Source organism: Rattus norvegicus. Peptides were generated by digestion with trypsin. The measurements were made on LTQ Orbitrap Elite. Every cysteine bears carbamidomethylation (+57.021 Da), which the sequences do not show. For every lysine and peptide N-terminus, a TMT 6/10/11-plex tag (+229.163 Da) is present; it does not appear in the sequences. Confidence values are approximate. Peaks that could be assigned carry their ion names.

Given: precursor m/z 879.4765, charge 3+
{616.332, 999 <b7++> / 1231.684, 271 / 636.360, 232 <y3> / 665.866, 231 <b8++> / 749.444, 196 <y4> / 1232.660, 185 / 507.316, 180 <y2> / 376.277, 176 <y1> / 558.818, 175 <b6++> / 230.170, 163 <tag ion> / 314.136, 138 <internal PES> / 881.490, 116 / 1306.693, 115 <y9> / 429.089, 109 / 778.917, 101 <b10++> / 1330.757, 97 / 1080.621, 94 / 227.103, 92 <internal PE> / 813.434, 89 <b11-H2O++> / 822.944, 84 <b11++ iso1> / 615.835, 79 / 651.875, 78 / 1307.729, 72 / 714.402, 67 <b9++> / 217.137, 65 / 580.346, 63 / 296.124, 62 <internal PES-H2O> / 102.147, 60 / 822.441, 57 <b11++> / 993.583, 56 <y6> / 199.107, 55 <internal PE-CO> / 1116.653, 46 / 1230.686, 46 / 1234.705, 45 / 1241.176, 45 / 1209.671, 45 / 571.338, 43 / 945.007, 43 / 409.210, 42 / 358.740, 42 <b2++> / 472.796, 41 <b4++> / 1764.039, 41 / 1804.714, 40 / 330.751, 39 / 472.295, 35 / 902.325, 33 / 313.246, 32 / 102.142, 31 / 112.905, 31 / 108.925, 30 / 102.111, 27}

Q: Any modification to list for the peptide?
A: Modifications to report: none.

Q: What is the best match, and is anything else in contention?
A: KEVEGDDVPESIMLEMK
Conf.: almost certain
Other contenders: none

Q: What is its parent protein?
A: Heterogeneous nuclear ribonucleoprotein U-like protein 2 (Hnrnpul2, A6HZV0), residues 588 to 604.

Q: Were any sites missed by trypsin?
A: The chain stayed uncut after K1, which makes 1.